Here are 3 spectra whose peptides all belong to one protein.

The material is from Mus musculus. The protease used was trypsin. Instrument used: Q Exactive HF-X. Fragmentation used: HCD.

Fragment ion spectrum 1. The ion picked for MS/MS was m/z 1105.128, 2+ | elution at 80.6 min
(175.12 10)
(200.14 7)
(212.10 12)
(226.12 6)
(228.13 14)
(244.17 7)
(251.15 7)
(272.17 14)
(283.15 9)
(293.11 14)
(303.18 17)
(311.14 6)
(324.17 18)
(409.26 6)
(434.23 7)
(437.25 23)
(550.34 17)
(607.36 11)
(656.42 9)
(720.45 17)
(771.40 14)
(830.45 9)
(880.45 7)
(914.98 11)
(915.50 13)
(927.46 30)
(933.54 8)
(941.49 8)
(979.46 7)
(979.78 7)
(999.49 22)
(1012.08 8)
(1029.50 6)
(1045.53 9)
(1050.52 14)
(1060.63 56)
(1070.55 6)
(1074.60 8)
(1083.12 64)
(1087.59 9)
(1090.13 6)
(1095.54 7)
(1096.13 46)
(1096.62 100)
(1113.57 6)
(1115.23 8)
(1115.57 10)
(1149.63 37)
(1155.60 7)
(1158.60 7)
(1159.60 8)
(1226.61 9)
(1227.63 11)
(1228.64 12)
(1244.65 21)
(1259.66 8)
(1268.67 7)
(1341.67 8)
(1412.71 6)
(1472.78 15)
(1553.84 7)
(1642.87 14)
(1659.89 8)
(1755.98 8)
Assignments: y1 175.12, y2 272.17, y6 656.42, y9 1060.63, y15 1659.89, y15^2+ 830.45, y18^2+ 1012.08, b3 324.17, b4 437.25, b5 550.34, b6 607.36, b7 720.45, b9 933.54, b11 1149.63, b14 1553.84, y10-NH3 1158.60, y11-NH3 1259.66, y13-NH3 1472.78, y15-NH3 1642.87, y16-NH3 1755.98, a4 409.26, p-H2O^2+ 1096.13, p-NH3^2+ 1096.62, IN-CO internal 200.14, IN internal 228.13, HL internal 251.15
Rank 1: VSHLLGINVTDFTRGILTPR
Confidence in the match: 0.99
Other possibilities: none found

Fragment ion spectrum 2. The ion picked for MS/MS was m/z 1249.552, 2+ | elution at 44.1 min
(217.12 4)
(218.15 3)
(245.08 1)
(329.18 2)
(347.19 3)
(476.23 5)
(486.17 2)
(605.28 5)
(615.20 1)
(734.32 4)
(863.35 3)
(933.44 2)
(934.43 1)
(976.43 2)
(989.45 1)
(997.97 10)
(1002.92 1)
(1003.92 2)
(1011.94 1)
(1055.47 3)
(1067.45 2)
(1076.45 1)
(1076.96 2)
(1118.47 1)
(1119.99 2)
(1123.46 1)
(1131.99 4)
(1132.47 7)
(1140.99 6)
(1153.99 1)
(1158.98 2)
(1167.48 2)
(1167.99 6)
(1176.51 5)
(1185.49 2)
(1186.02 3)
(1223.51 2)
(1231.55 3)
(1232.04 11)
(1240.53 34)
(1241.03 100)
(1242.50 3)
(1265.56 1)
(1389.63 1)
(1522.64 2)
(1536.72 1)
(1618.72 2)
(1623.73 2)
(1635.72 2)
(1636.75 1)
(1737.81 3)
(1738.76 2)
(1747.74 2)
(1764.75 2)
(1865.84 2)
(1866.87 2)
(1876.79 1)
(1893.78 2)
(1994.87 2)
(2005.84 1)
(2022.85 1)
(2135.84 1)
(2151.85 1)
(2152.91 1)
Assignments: y2 218.15, y3 347.19, y4 476.23, y5 605.28, y6 734.32, y7 863.35, y8 976.43, y11 1389.63, y12 1536.72, y13 1623.73, y14 1737.81, y15^2+ 933.44, y16^2+ 997.97, y17^2+ 1055.47, y18^2+ 1119.99, b10 1265.56, b12 1522.64, b13 1635.72, b16 2022.85, b16^2+ 1011.94, b17^2+ 1076.45, b18^2+ 1140.99, b19^2+ 1176.51, y3-H2O 329.18, y16-NH3^2+ 989.45, b4-H2O 486.17, b5-H2O 615.20, b13-NH3 1618.72, b14-NH3 1747.74, b15-NH3 1876.79, b16-NH3 2005.84, b16-H2O^2+ 1002.92, b17-H2O^2+ 1067.45, b18-H2O^2+ 1131.99, b18-NH3^2+ 1132.47, b19-H2O^2+ 1167.48, b19-NH3^2+ 1167.99, a16 1994.87, p-H2O^2+ 1240.53, p-NH3^2+ 1241.03, ED internal 245.08, b17^2+ isotope 1076.96
Rank 1: QMEDEKNSFREQLEEEEEAK
Confidence in the match: 0.99
Other possibilities: none found

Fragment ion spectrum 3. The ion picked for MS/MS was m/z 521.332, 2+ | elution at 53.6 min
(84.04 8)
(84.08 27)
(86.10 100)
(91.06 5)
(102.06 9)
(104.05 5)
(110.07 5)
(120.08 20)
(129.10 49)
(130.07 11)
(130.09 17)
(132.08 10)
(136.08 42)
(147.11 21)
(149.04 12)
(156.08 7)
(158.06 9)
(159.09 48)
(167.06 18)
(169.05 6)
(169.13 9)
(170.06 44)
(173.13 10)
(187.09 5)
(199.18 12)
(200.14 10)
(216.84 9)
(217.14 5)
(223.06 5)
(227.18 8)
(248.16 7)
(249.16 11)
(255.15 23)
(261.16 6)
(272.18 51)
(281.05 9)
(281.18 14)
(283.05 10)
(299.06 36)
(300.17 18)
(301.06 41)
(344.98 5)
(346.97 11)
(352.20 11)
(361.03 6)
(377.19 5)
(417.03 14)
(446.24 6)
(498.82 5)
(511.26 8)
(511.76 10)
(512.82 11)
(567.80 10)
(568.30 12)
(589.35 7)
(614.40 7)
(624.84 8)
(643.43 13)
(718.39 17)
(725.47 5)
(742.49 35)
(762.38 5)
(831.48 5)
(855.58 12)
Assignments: y1 147.11, y2 261.16, y5 643.43, y6 742.49, y7 855.58, b2 300.17, y1-H2O 129.10, y1-NH3 130.09, y6-NH3 725.47, a2 272.18, p-NH3^2+ 512.82, immonium K-NH3 84.08, immonium L/I 86.10, immonium W 159.09
Rank 1: WLVLRINK
Confidence in the match: 0.99
Other possibilities: none found

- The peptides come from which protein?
  Myosin-9 (Myh9, Q8VDD5).